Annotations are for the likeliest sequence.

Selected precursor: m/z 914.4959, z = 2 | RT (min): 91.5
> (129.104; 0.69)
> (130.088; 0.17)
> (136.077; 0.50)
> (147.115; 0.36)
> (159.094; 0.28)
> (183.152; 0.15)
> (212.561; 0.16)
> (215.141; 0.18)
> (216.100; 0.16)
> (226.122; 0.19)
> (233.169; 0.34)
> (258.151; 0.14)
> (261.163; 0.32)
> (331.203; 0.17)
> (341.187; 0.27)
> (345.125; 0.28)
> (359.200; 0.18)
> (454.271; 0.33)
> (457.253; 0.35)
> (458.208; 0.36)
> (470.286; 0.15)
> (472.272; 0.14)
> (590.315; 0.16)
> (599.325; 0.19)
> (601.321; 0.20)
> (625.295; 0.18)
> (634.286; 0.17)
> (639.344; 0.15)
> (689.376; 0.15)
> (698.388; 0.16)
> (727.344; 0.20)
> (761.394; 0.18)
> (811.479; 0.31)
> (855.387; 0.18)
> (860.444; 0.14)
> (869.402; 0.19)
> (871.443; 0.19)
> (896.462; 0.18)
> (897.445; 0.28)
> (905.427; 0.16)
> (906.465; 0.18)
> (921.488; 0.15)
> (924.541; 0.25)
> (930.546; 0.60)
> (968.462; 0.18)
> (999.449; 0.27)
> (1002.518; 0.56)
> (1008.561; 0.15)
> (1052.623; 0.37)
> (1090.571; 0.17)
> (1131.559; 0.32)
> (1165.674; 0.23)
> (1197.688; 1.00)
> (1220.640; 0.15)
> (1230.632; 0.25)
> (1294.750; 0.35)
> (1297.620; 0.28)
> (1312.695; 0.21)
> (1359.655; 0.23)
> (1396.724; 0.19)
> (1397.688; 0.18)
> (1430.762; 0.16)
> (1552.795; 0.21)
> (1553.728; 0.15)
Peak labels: {"y1+ +K": 147.115, "y5+": 625.295, "y7+ +MI": 869.402, "y8+ +V": 968.462, "y11+ +TEV": 1297.620, "y12+ +V": 1396.724, "b10+": 1090.571, "b14+": 1552.795, "y1-NH3+": 130.088, "immonium Y": 136.077}
Call: KFGVVTEVVMIYDAEK
P(correct): 0.90
Lower-ranked matches: n/a
PTMs: none; Chemical formula: C84H134N18O25S; Calculated monoisotopic mass: 1826.9488 Da; Share of listed intensity explained: 15%; Order taken from the database: K1-V4, T6-V8, Y12-A14

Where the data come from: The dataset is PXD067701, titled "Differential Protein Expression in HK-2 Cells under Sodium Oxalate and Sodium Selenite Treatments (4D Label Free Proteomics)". This sample is of Homo sapiens origin. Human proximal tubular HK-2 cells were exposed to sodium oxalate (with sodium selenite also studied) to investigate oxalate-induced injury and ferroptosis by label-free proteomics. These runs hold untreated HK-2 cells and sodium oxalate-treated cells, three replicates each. The sample: strain: HK-2; material: cells. Proteolysis: trypsin. Acquisition: HCD on Q Exactive.